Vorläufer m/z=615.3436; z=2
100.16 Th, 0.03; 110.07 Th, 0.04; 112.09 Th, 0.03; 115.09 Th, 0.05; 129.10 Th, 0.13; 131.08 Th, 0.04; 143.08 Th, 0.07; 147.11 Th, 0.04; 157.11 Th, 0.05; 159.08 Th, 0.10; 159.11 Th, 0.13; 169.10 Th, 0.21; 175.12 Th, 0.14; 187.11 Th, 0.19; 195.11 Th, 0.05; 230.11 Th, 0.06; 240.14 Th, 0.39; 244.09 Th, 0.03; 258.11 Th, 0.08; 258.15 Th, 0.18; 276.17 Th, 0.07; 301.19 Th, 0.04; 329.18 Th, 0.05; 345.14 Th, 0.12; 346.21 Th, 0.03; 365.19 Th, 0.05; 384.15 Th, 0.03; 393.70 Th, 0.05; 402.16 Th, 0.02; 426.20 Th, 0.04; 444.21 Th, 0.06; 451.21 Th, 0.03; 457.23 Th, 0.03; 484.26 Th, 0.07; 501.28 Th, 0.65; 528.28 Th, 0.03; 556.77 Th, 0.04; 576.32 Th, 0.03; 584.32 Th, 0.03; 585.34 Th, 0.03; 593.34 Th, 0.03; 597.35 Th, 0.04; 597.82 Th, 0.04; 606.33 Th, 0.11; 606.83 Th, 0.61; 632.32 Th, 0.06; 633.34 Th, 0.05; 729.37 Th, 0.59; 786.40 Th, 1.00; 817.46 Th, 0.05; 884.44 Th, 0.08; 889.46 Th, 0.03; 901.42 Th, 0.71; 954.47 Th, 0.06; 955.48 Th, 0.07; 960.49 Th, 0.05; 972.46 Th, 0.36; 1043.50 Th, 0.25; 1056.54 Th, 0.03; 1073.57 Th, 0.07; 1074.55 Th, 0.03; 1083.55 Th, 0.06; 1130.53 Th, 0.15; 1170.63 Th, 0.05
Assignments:
110.07: imm H
112.09: imm R-NH3
157.11: y1-H2O
175.12: y1
276.17: y2
484.26: y4
528.28: b9 2+
597.35: y5
606.33: parent-H2O 2+
606.83: parent-NH3 2+
633.34: b5
817.46: b7
889.46: y7
960.49: y8
1056.54: y9-NH3
1073.57: y9
Leading candidate: RLAYEIAHTR (0.99)
Matched intensity: 18% | Cleavages seen: 8 of 9 | Order not fixed by the main ion series: Y4-E5

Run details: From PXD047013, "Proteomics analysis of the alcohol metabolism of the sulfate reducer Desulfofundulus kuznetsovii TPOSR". The sample under study is from Desulfofundulus sp. TPOSR. Enzyme: trypsin. The instrument in this experiment was Orbitrap Exploris 480; ions were fragmented by HCD.